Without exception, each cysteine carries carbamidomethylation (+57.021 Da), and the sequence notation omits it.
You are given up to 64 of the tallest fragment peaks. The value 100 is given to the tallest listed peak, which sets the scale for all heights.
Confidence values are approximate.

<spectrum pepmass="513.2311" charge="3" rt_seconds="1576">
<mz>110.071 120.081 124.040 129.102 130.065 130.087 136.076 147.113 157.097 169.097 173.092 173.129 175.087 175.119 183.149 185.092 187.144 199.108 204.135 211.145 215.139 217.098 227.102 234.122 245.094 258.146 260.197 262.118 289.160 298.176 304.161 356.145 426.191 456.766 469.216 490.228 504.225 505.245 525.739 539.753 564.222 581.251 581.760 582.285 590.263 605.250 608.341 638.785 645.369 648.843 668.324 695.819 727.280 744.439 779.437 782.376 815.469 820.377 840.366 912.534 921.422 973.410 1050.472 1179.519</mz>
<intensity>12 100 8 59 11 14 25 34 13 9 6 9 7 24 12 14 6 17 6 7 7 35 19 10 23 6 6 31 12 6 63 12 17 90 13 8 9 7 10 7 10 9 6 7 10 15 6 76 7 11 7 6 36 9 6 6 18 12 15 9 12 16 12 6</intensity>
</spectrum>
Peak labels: 175.119 (y1 +R); 304.161 (y2 +E); 490.228 (y4 +AD); 605.250 (y5 +D); 820.377 (y7 +SK); 921.422 (y8 +T); 1050.472 (y9 +E); 525.739 (y9²⁺); 1179.519 (y10 +E); 590.263 (y10²⁺); 638.785 (y11²⁺ +P); 426.191 (y11³⁺); 695.819 (y12²⁺ +N); 262.118 (b2 +FN); 581.251 (y10-H2O²⁺); 245.094 (b2-NH3); 234.122 (a2); 356.145 (int PEE); 120.081 (imm F)
Sequence: FNPEETSKDADER
Confidence in the match: very high, 99%
Could also be: nothing close
Error: +1.5 ppm
Bond coverage: 10 of 12
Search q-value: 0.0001
Measured neutral mass: 1536.671 Da

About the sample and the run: Proteolysis: trypsin.